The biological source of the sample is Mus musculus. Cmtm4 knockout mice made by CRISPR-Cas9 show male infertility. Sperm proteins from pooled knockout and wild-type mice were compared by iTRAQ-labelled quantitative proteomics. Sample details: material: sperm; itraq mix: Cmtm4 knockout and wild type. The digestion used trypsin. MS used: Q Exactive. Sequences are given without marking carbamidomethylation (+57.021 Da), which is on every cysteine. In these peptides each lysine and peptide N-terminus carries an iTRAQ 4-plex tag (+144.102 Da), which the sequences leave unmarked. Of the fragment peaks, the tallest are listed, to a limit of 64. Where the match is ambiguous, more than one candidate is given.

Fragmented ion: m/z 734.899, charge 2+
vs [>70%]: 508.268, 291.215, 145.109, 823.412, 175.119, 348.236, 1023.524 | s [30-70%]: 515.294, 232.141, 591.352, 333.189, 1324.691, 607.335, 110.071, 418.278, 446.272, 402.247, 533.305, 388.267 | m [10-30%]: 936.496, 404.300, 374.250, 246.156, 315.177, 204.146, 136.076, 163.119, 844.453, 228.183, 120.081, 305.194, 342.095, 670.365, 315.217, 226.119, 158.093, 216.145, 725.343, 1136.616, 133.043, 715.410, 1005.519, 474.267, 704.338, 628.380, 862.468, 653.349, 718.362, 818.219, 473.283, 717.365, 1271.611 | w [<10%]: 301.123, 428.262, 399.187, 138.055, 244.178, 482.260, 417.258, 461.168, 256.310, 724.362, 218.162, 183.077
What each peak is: 291.22 -> y(1), 348.24 -> y(2), 508.27 -> y(3), 607.34 -> y(4), 823.41 -> y(6), 936.50 -> y(7), 1023.52 -> y(8), 1136.62 -> y(9), 232.14 -> b(1), 333.19 -> b(2), 446.27 -> b(3), 533.31 -> b(4), 862.47 -> b(7), 718.36 -> y(5)-H2O, 1005.52 -> y(8)-H2O, 315.18 -> b(2)-H2O, 428.26 -> b(3)-H2O, 515.29 -> b(4)-H2O, 628.38 -> b(5)-H2O, 715.41 -> b(6)-H2O, 844.45 -> b(7)-H2O, 204.15 -> a(1), 305.19 -> a(2), 418.28 -> a(3), 133.04 -> imm. C(cam), 145.11 -> intact tag
Best match: STLSLSEVCGK
Certainty: near certain, 99%
Runners-up: none in contention
Modified residues: only the fixed ones
Elemental formula: C56[13C]6H109N15[15N]2O21S
Intensity explained: 60%
Bonds covered: 9 of 10
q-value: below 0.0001
Species: Mus musculus
Residues the ladder does not order: S6-E7